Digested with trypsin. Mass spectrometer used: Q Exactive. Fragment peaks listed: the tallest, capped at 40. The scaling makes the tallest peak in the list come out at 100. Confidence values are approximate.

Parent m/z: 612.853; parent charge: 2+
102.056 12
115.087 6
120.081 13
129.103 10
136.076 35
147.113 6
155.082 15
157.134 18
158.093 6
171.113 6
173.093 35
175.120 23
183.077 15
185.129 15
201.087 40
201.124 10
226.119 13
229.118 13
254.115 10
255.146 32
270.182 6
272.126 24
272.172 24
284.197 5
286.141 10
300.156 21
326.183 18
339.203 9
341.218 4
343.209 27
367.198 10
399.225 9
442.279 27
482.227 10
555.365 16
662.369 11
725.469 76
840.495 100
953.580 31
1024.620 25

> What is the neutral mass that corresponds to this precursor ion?
Taking the proton mass 1.00728 off the m/z and then multiplying by 2 gives 1223.691 Da.

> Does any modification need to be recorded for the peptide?
No modifications to list.

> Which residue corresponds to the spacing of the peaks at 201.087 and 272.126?
Subtraction gives 71.039, which matches the residue mass of alanine (A) (71.037).

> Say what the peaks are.
* 102.056 = a1
* 157.134 = AL-CO internal
* 158.093 = y1-NH3
* 171.113 = LG internal
* 173.093 = a2
* 175.120 = y1
* 183.077 = b2-H2O
* 185.129 = AL internal
* 201.087 = b2
* 201.124 = LD-CO internal
* 229.118 = LD internal
* 254.115 = b3-H2O
* 255.146 = y2-NH3
* 270.182 = GLV internal
* 272.126 = b3
* 272.172 = y2
* 284.197 = LGL internal
* 286.141 = DLG internal
* 300.156 = ALD internal
* 326.183 = y3-NH3
* 341.218 = GLVA internal
* 343.209 = y3
* 367.198 = b4-H2O
* 399.225 = LDLG internal
* 442.279 = y4
* 482.227 = b5-H2O
* 555.365 = y5
* 725.469 = y7
* 840.495 = y8
* 953.580 = y9
* 1024.620 = y10

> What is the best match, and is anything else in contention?
1. EAALDLGLVAPR (very strong, 99%)